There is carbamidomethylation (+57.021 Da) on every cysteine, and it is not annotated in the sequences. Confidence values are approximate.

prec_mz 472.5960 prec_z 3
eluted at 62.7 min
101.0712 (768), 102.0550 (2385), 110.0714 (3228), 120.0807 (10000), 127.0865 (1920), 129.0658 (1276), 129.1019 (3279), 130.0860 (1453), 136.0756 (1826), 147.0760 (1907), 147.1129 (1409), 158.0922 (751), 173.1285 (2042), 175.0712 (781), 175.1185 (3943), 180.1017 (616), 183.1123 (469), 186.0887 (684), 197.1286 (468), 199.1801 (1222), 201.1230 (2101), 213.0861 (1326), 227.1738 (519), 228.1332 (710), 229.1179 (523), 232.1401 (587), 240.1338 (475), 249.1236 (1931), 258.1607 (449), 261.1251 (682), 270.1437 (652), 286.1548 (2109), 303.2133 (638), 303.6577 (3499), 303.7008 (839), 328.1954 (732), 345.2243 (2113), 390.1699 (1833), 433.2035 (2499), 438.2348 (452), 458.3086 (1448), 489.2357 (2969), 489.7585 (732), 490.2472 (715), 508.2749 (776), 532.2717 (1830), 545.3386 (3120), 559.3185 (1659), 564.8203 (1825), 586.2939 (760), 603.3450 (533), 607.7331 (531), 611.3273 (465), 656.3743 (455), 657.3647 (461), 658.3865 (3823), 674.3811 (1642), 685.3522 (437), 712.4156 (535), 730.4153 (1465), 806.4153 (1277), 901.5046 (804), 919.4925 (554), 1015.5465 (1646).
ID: SSLLNNLLREEK
Reliability: 45%
Alternative assignments: SSLLNNLIREEK - 45%
The I/L forms fit the peaks equally well.
Explained peaks (best match):
imm. E: 102.0550
y1-H2O: 129.1019
y1-NH3: 130.0860
a2: 147.0760
y1: 147.1129
b2: 175.0712
b3-H2O: 270.1437
y8++: 508.2749
y9++: 564.8203
y5-H2O: 656.3743
y5-NH3: 657.3647
y5: 674.3811
y7: 901.5046
y8: 1015.5465
Likely co-fragmented peptide: IM[Oxidation]EVPVGQSLIGR, charge 3, m/z 472.26; its peaks: y1 175.1185, y2 232.1401, b2 261.1251, y3 345.2243, b3 390.1699, y4 458.3086, b4 489.2357, y5 545.3386, b6 685.3522, y7 730.4153

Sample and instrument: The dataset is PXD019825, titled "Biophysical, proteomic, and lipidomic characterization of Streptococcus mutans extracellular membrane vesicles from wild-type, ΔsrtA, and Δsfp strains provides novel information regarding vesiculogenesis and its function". The sample originates from Streptococcus mutans serotype C. Conditions of this sample: material: cytoplasmic membrane; medium: Terleckyj defined medium; genotype: wild type. Protein cleavage by trypsin. Instrument for these spectra: Q Exactive HF.